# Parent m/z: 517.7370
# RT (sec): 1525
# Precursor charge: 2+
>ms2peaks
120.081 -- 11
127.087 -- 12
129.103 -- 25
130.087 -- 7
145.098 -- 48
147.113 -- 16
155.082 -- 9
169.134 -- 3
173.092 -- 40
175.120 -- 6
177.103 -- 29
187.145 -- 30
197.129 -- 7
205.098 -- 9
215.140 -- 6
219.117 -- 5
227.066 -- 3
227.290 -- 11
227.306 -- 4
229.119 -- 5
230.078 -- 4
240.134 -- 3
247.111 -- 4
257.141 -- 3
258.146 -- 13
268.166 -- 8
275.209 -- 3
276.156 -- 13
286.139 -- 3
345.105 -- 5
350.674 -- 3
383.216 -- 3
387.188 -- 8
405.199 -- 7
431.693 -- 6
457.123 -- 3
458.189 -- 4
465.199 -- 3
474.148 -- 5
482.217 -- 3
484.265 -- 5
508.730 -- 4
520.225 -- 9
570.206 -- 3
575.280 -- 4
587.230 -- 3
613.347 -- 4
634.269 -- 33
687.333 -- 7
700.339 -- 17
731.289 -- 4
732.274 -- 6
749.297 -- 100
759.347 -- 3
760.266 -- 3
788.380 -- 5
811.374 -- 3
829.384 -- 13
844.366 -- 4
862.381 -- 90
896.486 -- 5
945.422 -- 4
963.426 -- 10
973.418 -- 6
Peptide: ATLDNDEEK (high, 99%)
Mods: none | Formula: C41H67N11O20 | Monoisotopic mass: 1033.4564 Da | Intensity explained: 73% | Bond coverage: 8 of 8 | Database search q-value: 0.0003 | Protein's organism: Arabidopsis thaliana | Measured neutral mass: 1033.459 Da | Residues whose order the peaks leave open: none
Assignments: y1-H2O at 129.103 | y1-NH3 at 130.087 | a2 at 145.098 | y1 at 147.113 | b2-H2O at 155.082 | b2 at 173.092 | internal-TL-CO at 187.145 | internal-TL-H2O at 197.129 | internal-TL at 215.140 | internal-LD at 229.119 | internal-DN at 230.078 | y2-H2O at 258.146 | b3-H2O at 268.166 | y2 at 276.156 | internal-DND at 345.105 | y3-H2O at 387.188 | y3 at 405.199 | y7++ at 431.693 | internal-LDND at 458.189 | internal-DNDE at 474.148 | y8++ at 482.217 | parent-H2O++ at 508.730 | y4 at 520.225 | y5 at 634.269 | y6-H2O at 731.289 | y6-NH3 at 732.274 | y6 at 749.297 | y7-H2O at 844.366 | y7 at 862.381 | y8-H2O at 945.422 | y8 at 963.426

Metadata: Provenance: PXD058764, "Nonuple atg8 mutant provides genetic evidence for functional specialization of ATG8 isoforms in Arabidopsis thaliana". The sample material stems from Arabidopsis thaliana. The sample: strain: Col-0; material: seedlings, 7-day-old; extract: streptavidin pull-down of biotinylated proteins, on-bead trypsin digest. enzyme=trypsin. Note that the data were acquired on Orbitrap Exploris 480 with HCD fragmentation.